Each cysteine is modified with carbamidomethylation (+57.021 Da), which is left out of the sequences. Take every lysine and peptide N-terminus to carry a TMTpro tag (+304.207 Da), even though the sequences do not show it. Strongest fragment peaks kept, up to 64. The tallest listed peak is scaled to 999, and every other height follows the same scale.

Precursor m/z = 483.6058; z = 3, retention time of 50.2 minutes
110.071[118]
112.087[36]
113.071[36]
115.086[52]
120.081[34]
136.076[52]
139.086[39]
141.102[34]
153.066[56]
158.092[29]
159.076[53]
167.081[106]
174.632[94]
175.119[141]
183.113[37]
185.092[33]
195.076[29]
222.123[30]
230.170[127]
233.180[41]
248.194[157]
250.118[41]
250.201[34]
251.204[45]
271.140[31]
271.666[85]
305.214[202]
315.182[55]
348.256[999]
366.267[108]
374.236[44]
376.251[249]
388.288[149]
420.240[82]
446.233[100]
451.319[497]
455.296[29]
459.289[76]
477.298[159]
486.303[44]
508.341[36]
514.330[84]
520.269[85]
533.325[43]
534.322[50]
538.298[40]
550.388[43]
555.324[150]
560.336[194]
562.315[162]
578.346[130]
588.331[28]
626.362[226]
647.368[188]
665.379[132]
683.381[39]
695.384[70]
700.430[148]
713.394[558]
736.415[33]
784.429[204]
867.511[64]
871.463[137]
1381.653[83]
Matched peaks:
- 112.087: immonium R-NH3
- 139.086: int S[Dehydrated]P-CO
- 158.092: y1-NH3+
- 159.076: int SA
- 167.081: int S[Dehydrated]P
- 175.119: y1+
- 305.214: cleaved tag
- 348.256: a1+
- 376.251: b1+
- 459.289: b2-H2O+
- 477.298: b2+
- 486.303: y4+
- 538.298: y5-NH3+
- 555.324: y5+
- 560.336: b3-H2O+
- 578.346: b3+
- 626.362: y6+
- 647.368: b4-H2O+
- 665.379: b4+
- 695.384: y7-H2O+
- 713.394: y7+
- 736.415: b5+
- 784.429: y8+
- 871.463: y9+
Candidate: ATTSASAS[Dehydrated]PTLR [very likely]
PTMs: dehydration on S8; Elemental formula: C55[13C]7H106N16[15N]2O21; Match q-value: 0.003; Protein match: Auxilin (Dnajc6, A0A8I6AMT9); Neutral mass: 1447.796 Da; Order taken from the database: P9-L11

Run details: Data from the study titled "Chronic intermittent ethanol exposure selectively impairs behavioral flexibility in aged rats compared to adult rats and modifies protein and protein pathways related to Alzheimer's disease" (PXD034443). Sample organism: Rattus norvegicus. The sample: material: hippocampus; time: aged (70 weeks old at start); extract: phosphopeptide enrichment; tmt mix: ethanol gavage and water gavage rats; fraction: 5. The peptides result from digestion with trypsin. Instrument | Q Exactive HF.